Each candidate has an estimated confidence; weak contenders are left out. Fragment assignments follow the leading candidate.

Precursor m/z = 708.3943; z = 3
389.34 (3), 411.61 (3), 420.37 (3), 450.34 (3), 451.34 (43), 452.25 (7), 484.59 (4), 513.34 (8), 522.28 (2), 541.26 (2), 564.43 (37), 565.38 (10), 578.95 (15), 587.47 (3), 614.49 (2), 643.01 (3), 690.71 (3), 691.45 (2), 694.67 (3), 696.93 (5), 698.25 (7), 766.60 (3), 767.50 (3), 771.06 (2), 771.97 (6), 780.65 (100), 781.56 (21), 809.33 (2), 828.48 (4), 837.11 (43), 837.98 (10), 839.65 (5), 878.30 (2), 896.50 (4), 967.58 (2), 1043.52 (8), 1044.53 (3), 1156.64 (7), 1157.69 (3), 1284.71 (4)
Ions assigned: 420.37: y4++; 451.34: y1; 513.34: b7-H2O++; 522.28: b7++; 564.43: y2; 565.38: y2 13C; 578.95: b8++; 614.49: y7++; 643.01: b9++; 780.65: b11++; 809.33: b5; 837.11: b12++; 839.65: y4; 896.50: b6; 967.58: y5; 1043.52: b7; 1044.53: b7 13C; 1156.64: b8; 1157.69: b8 13C; 1284.71: b9
Leading candidate: [TMTpro]-FANDGSFLQQFLK[TMTpro] [secure]
Formula: C87[13C]14H153N19[15N]4O26; Monoisotopic mass: 2122.1708 Da; Intensity explained: 76%; Cleavages seen: 7 of 12; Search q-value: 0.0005; Protein match: SURP and G-patch domain-containing protein 1 (SUGP1, Q8IWZ8); Residues: 83-95; Neutral mass: 2122.161 Da; Order not shown by the fragments: F1-G5, Q10-F11

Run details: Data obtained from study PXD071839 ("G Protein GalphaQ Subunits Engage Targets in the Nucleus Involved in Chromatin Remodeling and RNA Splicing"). The sample was sourced from Homo sapiens. Conditions of this sample: strain: HEK293A; material: cells; extract: streptavidin pulldown of biotinylated proteins; multiplexed conditions: Galphaq(Q209L)-TurboID, Galphaq(wild type)-TurboID, TurboID-CaaX control. Protein digestion was performed with trypsin. Fragmentation: CID; instrument: Orbitrap Fusion. Fragment masses are of low resolution, good to about 0.5 m/z.